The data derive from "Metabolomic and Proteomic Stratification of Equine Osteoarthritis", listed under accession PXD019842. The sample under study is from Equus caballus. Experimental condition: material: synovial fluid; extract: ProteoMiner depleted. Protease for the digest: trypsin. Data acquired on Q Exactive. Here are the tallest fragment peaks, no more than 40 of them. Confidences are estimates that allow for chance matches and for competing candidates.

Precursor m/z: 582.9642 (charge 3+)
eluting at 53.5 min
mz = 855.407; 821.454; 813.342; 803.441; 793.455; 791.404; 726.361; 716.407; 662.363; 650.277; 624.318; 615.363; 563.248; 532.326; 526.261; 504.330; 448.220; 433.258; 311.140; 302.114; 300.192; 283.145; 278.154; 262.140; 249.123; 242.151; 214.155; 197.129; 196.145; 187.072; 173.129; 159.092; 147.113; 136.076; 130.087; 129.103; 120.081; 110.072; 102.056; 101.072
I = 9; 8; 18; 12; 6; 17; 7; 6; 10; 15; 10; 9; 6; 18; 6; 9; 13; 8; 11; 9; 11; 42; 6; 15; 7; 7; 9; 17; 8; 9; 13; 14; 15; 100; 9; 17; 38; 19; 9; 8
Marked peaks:
ion	m/z
y1-H2O	129.10
y1-NH3	130.09
imm(Y)	136.08
y1	147.11
imm(W)	159.09
y2	262.14
internal DW	302.11
b3	433.26
y3	448.22
a4	504.33
b4	532.33
y4	563.25
b5-H2O	615.36
y5	650.28
b6-H2O	716.41
a7	793.46
b7-H2O	803.44
y6	813.34
b7	821.45
Best match: RIYVTTSLYSDWDK
Certainty: confident, 99%
Theoretical neutral mass: 1745.8625 Da
Mass error: +4.8 ppm
Backbone bonds with an ion: 9 of 13
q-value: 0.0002
Protein: Methanethiol oxidase (SELENBP1, F7CI32)
Residues: 513-526
Protein's organism: Equus caballus